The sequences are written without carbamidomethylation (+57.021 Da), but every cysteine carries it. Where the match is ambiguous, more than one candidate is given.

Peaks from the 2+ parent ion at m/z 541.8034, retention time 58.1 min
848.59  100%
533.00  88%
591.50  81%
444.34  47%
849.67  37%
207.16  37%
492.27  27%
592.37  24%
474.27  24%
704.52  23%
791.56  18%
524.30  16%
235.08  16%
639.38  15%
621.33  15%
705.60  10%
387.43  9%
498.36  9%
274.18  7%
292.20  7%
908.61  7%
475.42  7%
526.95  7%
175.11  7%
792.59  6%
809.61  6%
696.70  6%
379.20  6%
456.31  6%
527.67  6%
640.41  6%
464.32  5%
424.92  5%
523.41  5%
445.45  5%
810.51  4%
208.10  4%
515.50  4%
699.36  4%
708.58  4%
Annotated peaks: 848.59 y8, 533.00 prec-H2O++, 591.50 y5, 444.34 y4, 849.67 y8 isotope, 207.16 a2, 492.27 b5, 592.37 y5 isotope, 474.27 b5-H2O, 704.52 y6, 791.56 y7, 235.08 b2, 639.38 b6, 621.33 b6-H2O, 705.60 y6 isotope, 387.43 y3, 498.36 y9++, 292.20 b3, 908.61 b9, 475.42 b5-H2O isotope, 175.11 y1, 792.59 y7 isotope, 809.61 b8, 379.20 b4, 640.41 b6 isotope, 464.32 a5, 424.92 y8++, 445.45 y4 isotope
Call: SFGSLFGLVR
Assignment confidence: confident, 99%
Lower-ranked matches: none found
PTMs: none
Calculated monoisotopic mass: 1081.5920 Da
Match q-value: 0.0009
Protein's organism: Acanthamoeba castellanii
Neutral mass: 1081.592 Da

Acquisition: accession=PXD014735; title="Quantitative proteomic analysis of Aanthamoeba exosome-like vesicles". The sample was obtained from Acanthamoeba castellanii. Sample conditions: strain: ATCC 30010; material: extracellular vesicles from culture supernatant; medium: PYG medium (proteose peptone yeast extract glucose); extract: exosome-like vesicle protein, trypsin digest, desalted. Cleavage enzyme: trypsin. Instrument: LTQ Orbitrap, CID. Low-resolution MS/MS; allow 0.5 m/z on fragment masses.